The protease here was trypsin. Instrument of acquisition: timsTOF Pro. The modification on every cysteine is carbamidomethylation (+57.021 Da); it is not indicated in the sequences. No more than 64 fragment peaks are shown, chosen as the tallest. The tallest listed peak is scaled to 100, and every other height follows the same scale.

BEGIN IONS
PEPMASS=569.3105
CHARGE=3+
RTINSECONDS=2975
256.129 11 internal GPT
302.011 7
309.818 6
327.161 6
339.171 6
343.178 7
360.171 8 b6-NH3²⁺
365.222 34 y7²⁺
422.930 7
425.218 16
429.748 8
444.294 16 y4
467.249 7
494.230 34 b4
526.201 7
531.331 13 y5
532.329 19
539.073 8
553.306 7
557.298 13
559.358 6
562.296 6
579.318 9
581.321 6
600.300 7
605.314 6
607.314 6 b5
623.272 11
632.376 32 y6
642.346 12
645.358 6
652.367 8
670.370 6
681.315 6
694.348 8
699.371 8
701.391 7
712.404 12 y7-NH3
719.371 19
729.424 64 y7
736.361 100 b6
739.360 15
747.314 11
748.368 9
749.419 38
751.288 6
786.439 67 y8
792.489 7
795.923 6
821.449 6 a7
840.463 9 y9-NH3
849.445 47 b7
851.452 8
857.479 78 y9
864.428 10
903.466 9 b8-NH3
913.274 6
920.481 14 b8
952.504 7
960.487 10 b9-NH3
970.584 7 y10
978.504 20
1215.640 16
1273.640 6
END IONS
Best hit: IHNELEIAGPTSGIVR
How sure: 99%
Mods: none; Molecular formula: C74H124N22O24; Calculated mass: 1704.9159 Da; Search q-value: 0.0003; Neutral mass: 1704.910 Da; Order not fixed by the main ion series: I1-E4, G13-R16